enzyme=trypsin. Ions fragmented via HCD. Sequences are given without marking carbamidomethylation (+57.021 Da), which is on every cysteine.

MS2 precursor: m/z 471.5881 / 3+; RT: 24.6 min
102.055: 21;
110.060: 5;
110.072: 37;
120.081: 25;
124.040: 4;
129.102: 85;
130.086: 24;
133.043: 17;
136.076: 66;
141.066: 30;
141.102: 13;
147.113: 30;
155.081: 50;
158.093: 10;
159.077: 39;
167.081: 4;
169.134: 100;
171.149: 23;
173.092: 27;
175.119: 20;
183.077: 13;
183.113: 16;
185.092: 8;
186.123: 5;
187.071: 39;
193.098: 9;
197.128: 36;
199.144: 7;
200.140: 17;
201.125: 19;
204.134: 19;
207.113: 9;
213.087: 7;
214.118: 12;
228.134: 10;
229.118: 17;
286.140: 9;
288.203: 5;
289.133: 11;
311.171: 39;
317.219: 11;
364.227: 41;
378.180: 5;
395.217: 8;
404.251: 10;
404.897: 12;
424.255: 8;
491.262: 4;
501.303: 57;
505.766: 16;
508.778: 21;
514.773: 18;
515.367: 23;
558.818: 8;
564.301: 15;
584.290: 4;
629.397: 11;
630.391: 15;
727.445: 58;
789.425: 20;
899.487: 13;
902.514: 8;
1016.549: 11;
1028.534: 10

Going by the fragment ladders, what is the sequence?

A precursor at m/z 471.5881 with charge 3+ means a neutral mass of 1411.742 Da.

y ions read from the C-terminal end; the starting point is water plus a proton (19.018):
y1 147.113: +128.095 = K
y2 204.134: +57.021 = G
y3 317.219: +113.085 = L/I
y4 404.251: +87.032 = S
y5 501.303: +97.052 = P
y6 629.397: +128.094 = K
y7 789.425: +160.028 = C(+57.02)
y8 902.514: +113.089 = L/I
y9 1016.549: +114.035 = N
The gap from the last y ion to the whole peptide (MH+) is 396.20, which corresponds to a gap of unknown composition

The steps fix <gap 396.20>NLCKPSLGK, where a mass stands for residues that they leave open. L = Leu or Ile.

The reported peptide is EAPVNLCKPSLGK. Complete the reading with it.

396.20 = EAPV (calculated 396.201)
Its calculated mass is 1411.749 Da, and the precursor gives 1411.742.

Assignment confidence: secure
Fragment assignments: 102.055 a1, 129.102 y1-H2O, 130.086 y1-NH3, 133.043 Imm-C(cam), 147.113 y1, 173.092 a2, 183.077 b2-H2O, 186.123 y2-H2O, 204.134 y2, 311.171 int PVN, 317.219 y3, 395.217 y7^2, 404.251 y4, 404.897 y11^3, 424.255 int PVNL, 501.303 y5, 508.778 y9^2, 584.290 int PVNLC, 629.397 y6, 789.425 y7, 902.514 y8, 1016.549 y9